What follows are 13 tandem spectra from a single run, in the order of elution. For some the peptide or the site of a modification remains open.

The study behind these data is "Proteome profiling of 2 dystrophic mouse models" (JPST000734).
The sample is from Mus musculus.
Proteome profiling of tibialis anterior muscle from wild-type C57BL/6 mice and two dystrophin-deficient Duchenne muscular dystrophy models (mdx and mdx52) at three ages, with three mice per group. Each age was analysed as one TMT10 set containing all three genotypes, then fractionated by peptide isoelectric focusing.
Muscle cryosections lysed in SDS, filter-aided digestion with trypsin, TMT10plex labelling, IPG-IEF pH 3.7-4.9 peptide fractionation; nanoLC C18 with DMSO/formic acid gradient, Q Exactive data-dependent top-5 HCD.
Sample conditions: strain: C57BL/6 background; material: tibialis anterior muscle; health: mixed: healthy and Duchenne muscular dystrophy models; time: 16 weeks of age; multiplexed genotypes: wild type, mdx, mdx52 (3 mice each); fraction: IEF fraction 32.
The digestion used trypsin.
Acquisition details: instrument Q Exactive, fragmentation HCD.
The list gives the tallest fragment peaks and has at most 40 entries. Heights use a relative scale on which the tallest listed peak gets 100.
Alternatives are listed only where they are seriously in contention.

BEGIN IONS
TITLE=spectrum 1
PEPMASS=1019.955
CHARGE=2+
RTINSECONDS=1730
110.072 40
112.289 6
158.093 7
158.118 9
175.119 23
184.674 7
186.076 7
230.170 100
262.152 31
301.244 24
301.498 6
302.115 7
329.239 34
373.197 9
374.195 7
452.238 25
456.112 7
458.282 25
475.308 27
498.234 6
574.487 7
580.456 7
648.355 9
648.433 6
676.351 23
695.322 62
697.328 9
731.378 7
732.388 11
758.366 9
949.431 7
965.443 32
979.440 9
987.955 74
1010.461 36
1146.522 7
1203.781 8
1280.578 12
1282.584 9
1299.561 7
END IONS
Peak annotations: y1 +R at 175.119; b1 +(+229.16)-V at 329.239; b2 +E at 458.282; b3 +W(+31.99) at 676.351; b6 +SSD at 965.443; b9 +TVD at 1280.578; y1-NH3 at 158.093; y4-CH4SO at 452.238; y6-CH4SO at 695.322; y9-CH4SO at 1010.461; y12-CH4SO at 1299.561; a1 at 301.244; a3 at 648.355; parent-CH4SO^2 at 987.955; immonium H at 110.072; tag ion at 230.170
Suggested sequence: (+229.16)-VEW(+31.99)SSDTVDNEHM(+15.99)GR (confidence 0.35) / other (confidence 0.65)

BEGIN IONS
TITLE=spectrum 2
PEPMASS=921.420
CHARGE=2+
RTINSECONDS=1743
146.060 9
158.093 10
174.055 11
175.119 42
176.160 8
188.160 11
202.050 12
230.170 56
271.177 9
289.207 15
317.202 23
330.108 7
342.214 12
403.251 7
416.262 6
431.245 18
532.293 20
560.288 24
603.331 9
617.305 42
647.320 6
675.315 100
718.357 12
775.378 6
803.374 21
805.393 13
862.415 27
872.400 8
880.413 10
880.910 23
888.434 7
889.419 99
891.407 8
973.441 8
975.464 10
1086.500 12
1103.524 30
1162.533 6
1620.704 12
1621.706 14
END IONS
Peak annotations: y1 +R at 175.119; y3 +QI at 416.262; y6 +GNW(+31.99) at 805.393; b1 +(+229.16)-S at 317.202; b2 +N at 431.245; b3 +E at 560.288; b4 +D at 675.315; b5 +Q at 803.374; y1-NH3 at 158.093; y2-NH3 at 271.177; y4-NH3 at 617.305; y7-CH4SO at 888.434; y8-CH4SO at 975.464; y9-CH4SO at 1103.524; b6-H2O at 872.400; b7-CH4SO at 973.441; a1 at 289.207; a2 at 403.251; a3 at 532.293; a4 at 647.320; a5 at 775.378; parent-CH4SO^2 at 889.419; tag ion at 230.170
Suggested sequence: (+229.16)-SNEDQSM(+15.99)GNW(+31.99)QIR (confidence 0.90)
Mods: a TMT 6/10/11-plex tag on the N-terminus, oxidation on M7 and dioxidation on W10; Formula: C71[13C]4H117N22[15N]O29S; Intensity explained: 74%; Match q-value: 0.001

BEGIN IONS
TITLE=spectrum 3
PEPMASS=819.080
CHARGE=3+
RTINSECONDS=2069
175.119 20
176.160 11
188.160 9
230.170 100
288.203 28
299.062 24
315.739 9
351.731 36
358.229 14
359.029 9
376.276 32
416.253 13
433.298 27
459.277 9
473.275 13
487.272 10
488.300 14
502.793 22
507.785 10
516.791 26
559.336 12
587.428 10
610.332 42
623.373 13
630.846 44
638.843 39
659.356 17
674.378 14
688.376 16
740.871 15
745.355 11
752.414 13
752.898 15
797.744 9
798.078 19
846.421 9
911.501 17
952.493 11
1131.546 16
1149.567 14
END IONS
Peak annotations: y1 +K(+229.16) at 376.276; b1 +(+229.16)-Q at 358.229; b2 +E at 487.272; b4 +EE at 745.355; b10^2 at 846.421; a2 at 459.277; tag ion at 230.170
Suggested sequence: (+229.16)-QEEEMQ(+0.98)AK(+229.16)EEEMQK(+229.16) (confidence 0.35) / (+229.16)-QEEEMQAK(+229.16)EEEMQ(+0.98)K(+229.16) (confidence 0.10) / other (confidence 0.55)
Same sequence; the site is what is uncertain.

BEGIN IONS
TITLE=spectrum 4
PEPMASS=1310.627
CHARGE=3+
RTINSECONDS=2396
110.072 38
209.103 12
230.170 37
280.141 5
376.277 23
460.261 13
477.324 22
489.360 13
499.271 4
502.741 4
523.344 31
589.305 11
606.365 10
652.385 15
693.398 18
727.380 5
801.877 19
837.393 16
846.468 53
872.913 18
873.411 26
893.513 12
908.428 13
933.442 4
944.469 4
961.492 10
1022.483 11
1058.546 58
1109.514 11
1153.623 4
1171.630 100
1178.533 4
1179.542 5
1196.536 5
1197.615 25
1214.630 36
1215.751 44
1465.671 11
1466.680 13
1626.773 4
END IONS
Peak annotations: y1 +K(+229.16) at 376.277; y2 +T at 477.324; y3 +E at 606.365; y4 +S at 693.398; y6 +TV at 893.513; y13 at 1626.773; b2 +(+229.16)-TE at 460.261; b3 +E at 589.305; b8 at 1022.483; b9 +S at 1109.514; b10 +S at 1196.536; b13 +PTA at 1465.671; b14^2 +H at 801.877; b15^2 +A at 837.393; b16^2 +A at 872.913; b17^2 +A at 908.428; b7-H2O at 933.442; b10-H2O at 1178.533; int(AHA) at 280.141; immonium H at 110.072; tag ion at 230.170; b16^2+i at 873.411; b10-H2O+i at 1179.542; b13+i at 1466.680
Suggested sequence: (+229.16)-TEETSSSASSPTAHAAAWNSVASEESTETVSETK(+229.16) selected as M+2 (confidence 0.75) / (+229.16)-TEETSSSASSPTAHAAAWN(+0.98)SVASEESTETVSETK(+229.16) selected as M+1 (confidence 0.15)
Either deamidation, or the instrument picked a heavier isotope.

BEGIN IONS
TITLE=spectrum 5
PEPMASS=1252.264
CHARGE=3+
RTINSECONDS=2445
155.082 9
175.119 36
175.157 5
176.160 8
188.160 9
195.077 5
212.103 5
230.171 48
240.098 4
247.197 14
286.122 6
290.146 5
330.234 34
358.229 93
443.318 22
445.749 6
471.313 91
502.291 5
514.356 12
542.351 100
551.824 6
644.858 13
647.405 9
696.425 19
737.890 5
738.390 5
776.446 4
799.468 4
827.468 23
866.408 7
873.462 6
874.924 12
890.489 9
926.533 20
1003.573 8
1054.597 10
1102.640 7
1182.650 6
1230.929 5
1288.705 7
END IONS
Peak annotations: y1 +R at 175.119; y2 +D at 290.146; y3 +K(+229.16) at 647.405; y4 +E at 776.446; y5 +N at 890.489; y5^2 at 445.749; y6 +I at 1003.573; y6^2 at 502.291; y7 +V at 1102.640; y7^2 at 551.824; y9 +GE at 1288.705; y9^2 at 644.858; y11^2 +GE at 737.890; y13^2 +C(+57.02)N at 874.924; b1 +(+229.16)-Q at 358.229; b2 +L at 471.313; b3 +A at 542.351; b5 +PG at 696.425; b6 +M at 827.468; b7 +V at 926.533; b8 +Q at 1054.597; b9 +Q at 1182.650; y5-NH3 at 873.462; y13-NH3^2 at 866.408; a1 at 330.234; a2 at 443.318; a3 at 514.356; a6 at 799.468; int(PG) at 155.082; int(PGM) at 286.122; tag ion at 230.171; y11^2+i at 738.390
Suggested sequence: (+229.16)-QLAPGMVQQM(+15.99)QSVC(+57.02)SDC(+57.02)NGEGEVINEK(+229.16)DR selected as M+1 (confidence 0.98)
Mods: a TMT 6/10/11-plex tag on the N-terminus, oxidation on M10, carbamidomethylation on C14, carbamidomethylation on C17 and a TMT 6/10/11-plex tag on K27; Formula: C146[13C]8H255N43[15N]2O55S4; Intensity explained: 92%; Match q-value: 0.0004

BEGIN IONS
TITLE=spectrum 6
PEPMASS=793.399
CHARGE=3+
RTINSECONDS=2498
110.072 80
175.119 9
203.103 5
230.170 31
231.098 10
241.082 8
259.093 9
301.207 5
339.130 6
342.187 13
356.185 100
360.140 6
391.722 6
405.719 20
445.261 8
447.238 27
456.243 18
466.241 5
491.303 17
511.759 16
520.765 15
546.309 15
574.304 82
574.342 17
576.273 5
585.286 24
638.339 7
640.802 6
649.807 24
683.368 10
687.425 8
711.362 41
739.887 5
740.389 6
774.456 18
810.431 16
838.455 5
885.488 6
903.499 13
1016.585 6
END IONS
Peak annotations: y2 +K(+229.16)D at 491.303; y3 +M(+15.99) at 638.339; y5 +SL at 838.455; b1 +(+229.16)-A at 301.207; b3 +SG at 445.261; b4 +E at 574.304; b5 +H at 711.362; b5^2 at 356.185; b6 +V at 810.431; b6^2 at 405.719; b7^2 +T at 456.243; b8^2 +E at 520.765; b9^2 +E at 585.286; b10^2 +E at 649.807; y3-CH4SO at 574.342; y4-CH4SO at 687.425; y5-CH4SO at 774.456; y6-CH4SO at 903.499; y7-CH4SO at 1016.585; b7-H2O^2 at 447.238; b8-H2O^2 at 511.759; b10-H2O^2 at 640.802; a4 at 546.309; a5 at 683.368; int(TE-CO) at 203.103; int(TE) at 231.098; int(EE-H2O) at 241.082; int(EE) at 259.093; int(TEE) at 360.140; immonium H at 110.072; tag ion at 230.170
Suggested sequence: (+229.16)-ASGEHVTEEEIESLM(+15.99)K(+229.16)D (confidence 0.99)
Mods: a TMT 6/10/11-plex tag on the N-terminus, oxidation on M15 and a TMT 6/10/11-plex tag on K16; Formula: C94[13C]8H166N22[15N]2O38S; Intensity explained: 92%; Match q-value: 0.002

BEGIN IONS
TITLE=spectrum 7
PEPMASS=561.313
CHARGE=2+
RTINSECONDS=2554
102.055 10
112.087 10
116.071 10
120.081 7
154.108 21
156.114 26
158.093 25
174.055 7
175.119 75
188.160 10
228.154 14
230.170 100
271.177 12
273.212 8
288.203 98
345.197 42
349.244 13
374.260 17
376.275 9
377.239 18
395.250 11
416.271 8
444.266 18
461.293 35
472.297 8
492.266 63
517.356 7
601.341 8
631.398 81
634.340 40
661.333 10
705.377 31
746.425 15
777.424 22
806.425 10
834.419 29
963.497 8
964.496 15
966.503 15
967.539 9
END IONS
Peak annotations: y1 +R at 175.119; y2 +L at 288.203; y6 at 777.424; b1 +(+229.16)-D at 345.197; b2 +V at 444.266; b3 +W(+3.99) at 634.340; b4 +A at 705.377; b5 +E at 834.419; y1-NH3 at 158.093; y2-NH3 at 271.177; y5-NH3 at 661.333; a2 at 416.271; a5 at 806.425; immonium E at 102.055; immonium R-NH3 at 112.087; tag ion at 230.170
Suggested sequence: (+229.16)-DVW(+3.99)AELR (confidence 0.90)
Mods: a TMT 6/10/11-plex tag on the N-terminus and oxidation to kynurenine on W3; Formula: C47[13C]4H81N12[15N]O15; Intensity explained: 55%; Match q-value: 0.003

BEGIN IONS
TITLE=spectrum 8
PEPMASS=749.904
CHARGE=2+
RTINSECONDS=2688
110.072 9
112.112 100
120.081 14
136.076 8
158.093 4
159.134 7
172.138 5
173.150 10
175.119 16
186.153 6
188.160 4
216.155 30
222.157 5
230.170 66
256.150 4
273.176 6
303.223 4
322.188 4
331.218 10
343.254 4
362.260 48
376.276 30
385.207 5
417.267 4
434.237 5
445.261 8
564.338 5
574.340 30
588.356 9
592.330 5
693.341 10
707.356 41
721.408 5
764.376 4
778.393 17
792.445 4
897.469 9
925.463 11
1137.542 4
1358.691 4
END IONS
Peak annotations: y1 +K(+229.16) at 376.276; y3 +PD at 588.356; y5 +GF at 792.445; b1 +(+229.16)-T at 331.218; b2 +N at 445.261; b3 +F at 592.330; b4 +D at 707.356; b5 +G at 764.376; a1 at 303.223; a2 at 417.267; a3 at 564.338; immonium F at 120.081; tag ion at 230.170
Suggested sequence: (+229.16)-TNFDGFPDK(+229.16) (confidence 0.75) / other (confidence 0.25)

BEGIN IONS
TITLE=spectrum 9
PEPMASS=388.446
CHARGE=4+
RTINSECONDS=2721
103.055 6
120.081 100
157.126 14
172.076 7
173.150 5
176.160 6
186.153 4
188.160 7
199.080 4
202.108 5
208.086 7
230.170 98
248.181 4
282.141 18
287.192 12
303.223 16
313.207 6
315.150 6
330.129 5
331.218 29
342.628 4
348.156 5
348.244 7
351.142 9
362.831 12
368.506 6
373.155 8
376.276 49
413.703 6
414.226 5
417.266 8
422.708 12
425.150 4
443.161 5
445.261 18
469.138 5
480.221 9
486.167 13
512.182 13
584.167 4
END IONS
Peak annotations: y1 +K(+229.16) at 376.276; y5^2 at 422.708; y6^2 +D at 480.221; b1 +(+229.16)-T at 331.218; b2 +N at 445.261; y5-H2O^2 at 413.703; a1 at 303.223; a2 at 417.266; int(AFPD(+37.95)) at 469.138; immonium F at 120.081; tag ion at 230.170
Suggested sequence: (+229.16)-TNFDAFPDK(+229.16) with a calcium ion in place of two protons (+37.947 Da) (unlocalised) (confidence 0.90)

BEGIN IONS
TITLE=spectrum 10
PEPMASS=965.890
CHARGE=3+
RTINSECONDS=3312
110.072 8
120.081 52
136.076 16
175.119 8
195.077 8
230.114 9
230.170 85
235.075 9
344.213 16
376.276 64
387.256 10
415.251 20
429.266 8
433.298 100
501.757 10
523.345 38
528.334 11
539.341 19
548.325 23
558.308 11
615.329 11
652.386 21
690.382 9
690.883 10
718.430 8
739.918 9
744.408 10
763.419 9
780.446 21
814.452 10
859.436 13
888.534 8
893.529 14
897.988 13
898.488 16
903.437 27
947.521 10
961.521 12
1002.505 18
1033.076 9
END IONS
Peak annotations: y1 +K(+229.16) at 376.276; y2 +G at 433.298; y3 +N(+0.98) at 548.325; y5 +GI at 718.430; y7 +GL at 888.534; b1 +(+229.16)-N at 344.213; b2 +A at 415.251; b3 +I at 528.334; b5 +TD at 744.408; b6 +D at 859.436; b8^2 +YK(+229.16) at 690.382; b9^2 +V at 739.918; b12^2 +TSQ at 897.988; b13^2 +V at 947.521; a2 at 387.256; immonium Y at 136.076; tag ion at 230.170; b8^2+i at 690.883; b12^2+i at 898.488
Suggested sequence: (+229.16)-NAITDDYK(+229.16)VTSQVLGLGIN(+0.98)GK(+229.16) selected as M+1 (confidence 0.90)
Mods: a TMT 6/10/11-plex tag on the N-terminus, a TMT 6/10/11-plex tag on K8, deamidation on N19 and a TMT 6/10/11-plex tag on K21; Formula: C120[13C]12H219N28[15N]3O40; Intensity explained: 58%

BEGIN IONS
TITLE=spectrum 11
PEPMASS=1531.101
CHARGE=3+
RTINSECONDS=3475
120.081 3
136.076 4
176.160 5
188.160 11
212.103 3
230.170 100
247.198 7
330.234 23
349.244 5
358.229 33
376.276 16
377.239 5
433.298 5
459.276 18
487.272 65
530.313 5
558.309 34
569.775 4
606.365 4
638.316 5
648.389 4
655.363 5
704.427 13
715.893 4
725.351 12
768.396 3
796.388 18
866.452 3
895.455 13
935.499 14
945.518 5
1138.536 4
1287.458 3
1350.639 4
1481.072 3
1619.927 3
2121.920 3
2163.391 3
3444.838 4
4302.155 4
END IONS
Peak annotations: y1 +K(+229.16) at 376.276; y3 +TE at 606.365; y8^2 at 704.427; b1 +(+229.16)-F at 377.239; b3 +TC(+57.02) at 638.316; b4 +S at 725.351; b5 +A at 796.388; b6 +V at 895.455; b8 +NE at 1138.536; a1 at 349.244; a5 at 768.396; immonium F at 120.081; immonium Y at 136.076; tag ion at 230.170
Suggested sequence: (+229.16)-FTC(+57.02)SAVNEAGTVSTSC(+57.02)YLAVQVSEEFDK(+229.16)ETTLTEK(+229.16) selected as M+2 (confidence 0.70) / (+229.16)-FTC(+57.02)SAVNEAGTVSTSC(+57.02)YLAVQ(+0.98)VSEEFDK(+229.16)ETTLTEK(+229.16) selected as M+1 (confidence 0.20)
Either deamidation, or the instrument picked a heavier isotope.

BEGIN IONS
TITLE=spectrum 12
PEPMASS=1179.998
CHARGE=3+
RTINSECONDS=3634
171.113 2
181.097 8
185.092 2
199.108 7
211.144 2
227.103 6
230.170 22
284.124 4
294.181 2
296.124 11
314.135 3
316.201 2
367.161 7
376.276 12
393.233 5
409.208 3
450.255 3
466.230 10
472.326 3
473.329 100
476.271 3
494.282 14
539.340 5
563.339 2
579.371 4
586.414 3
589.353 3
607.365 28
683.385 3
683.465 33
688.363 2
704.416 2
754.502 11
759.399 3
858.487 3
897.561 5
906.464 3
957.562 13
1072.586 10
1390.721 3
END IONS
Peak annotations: y1 +K(+229.16) at 376.276; y2 +P at 473.329; y3 +L at 586.414; y4 +P at 683.465; y5 +A at 754.502; y6 +E(+14.02) at 897.561; b1 +(+229.16)-Y at 393.233; b2 +T at 494.282; b3 +L at 607.365; b4 +P at 704.416; b6 +PG at 858.487; b7 +V at 957.562; b8 +D at 1072.586; b2-H2O at 476.271; b3-H2O at 589.353; a3 at 579.371; int(PT-CO) at 171.113; int(PT-H2O) at 181.097; int(SP) at 185.092; int(PT) at 199.108; int(LP) at 211.144; int(PE) at 227.103; int(PEG) at 284.124; int(DPT-H2O) at 296.124; int(DPT) at 314.135; int(PPGVD) at 466.230; tag ion at 230.170
Suggested sequence: (+229.16)-YTLPPGVDPTLVSSSLSPEGTLTVE(+14.02)APLPK(+229.16) (confidence 0.40) / other (confidence 0.60)

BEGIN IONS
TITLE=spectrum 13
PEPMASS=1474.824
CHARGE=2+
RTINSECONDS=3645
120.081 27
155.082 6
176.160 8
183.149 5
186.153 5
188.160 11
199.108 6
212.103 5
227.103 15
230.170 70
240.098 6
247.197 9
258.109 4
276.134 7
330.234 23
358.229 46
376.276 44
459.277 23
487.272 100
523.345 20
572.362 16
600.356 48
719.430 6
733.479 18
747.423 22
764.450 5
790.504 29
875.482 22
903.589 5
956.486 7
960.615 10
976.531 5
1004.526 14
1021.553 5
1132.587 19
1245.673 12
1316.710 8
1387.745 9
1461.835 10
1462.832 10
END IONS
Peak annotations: y1 +K(+229.16) at 376.276; y2 +F at 523.345; y4 +PL at 733.479; y5 +G at 790.504; y6 +L at 903.589; y7 +G at 960.615; y11 at 1461.835; b1 +(+229.16)-Q at 358.229; b2 +E at 487.272; b3 +I at 600.356; b4 +F at 747.423; b5 +Q at 875.482; b6 +E at 1004.526; b7 +Q at 1132.587; b8 +L at 1245.673; b9 +A at 1316.710; b10 +A at 1387.745; a1 at 330.234; a2 at 459.277; a3 at 572.362; a4 at 719.430; a6 at 976.531; int(GP) at 155.082; int(PE-CO) at 199.108; int(PE) at 227.103; int(QE-H2O) at 240.098; int(QE) at 258.109; int(FQ) at 276.134; immonium F at 120.081; tag ion at 230.170; y11+i at 1462.832
Suggested sequence: (+229.16)-QEIFQEQLAAVPEFQGLGPLFK(+229.16) selected as M+1 (confidence 0.99)
Mods: a TMT 6/10/11-plex tag on the N-terminus and a TMT 6/10/11-plex tag on K22; Formula: C133[13C]8H217N29[15N]2O37; Intensity explained: 92%; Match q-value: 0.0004